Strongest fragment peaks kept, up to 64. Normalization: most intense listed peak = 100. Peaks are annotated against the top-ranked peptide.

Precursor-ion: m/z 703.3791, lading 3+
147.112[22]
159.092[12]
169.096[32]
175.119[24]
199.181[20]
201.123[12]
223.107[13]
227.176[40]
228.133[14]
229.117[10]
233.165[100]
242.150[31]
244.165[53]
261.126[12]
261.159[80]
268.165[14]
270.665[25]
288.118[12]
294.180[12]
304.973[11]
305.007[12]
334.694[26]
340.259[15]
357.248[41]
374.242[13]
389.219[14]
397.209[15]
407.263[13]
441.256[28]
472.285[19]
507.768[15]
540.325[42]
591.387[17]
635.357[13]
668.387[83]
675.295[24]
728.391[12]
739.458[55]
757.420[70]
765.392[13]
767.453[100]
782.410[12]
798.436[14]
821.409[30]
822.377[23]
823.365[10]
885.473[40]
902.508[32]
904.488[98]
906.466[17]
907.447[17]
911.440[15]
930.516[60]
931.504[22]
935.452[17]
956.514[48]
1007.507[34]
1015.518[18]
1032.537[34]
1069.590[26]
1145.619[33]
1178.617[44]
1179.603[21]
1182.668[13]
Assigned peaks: 147.112 is y1, 244.165 is y2, 357.248 is y3, 782.410 is y6, 911.440 is y7, 1178.617 is y10, 441.256 is b4, 540.325 is b5, 270.665 is b5++, 668.387 is b6, 334.694 is b6++, 767.453 is b7, 930.516 is b8, 765.392 is y6-NH3, 739.458 is a7, 268.165 is internal PAV, 397.209 is internal PAVE, 675.295 is internal PAVEYD
Best candidate: RGNIVQVYPAVEYDFIPK (secure)
Share of listed intensity explained: 36%
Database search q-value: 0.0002
Order not shown by the fragments: R1-I4, P9-V11, Y13-F15

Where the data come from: Proteins were subjected to digestion with trypsin. Acquired on Q Exactive HF-X with HCD.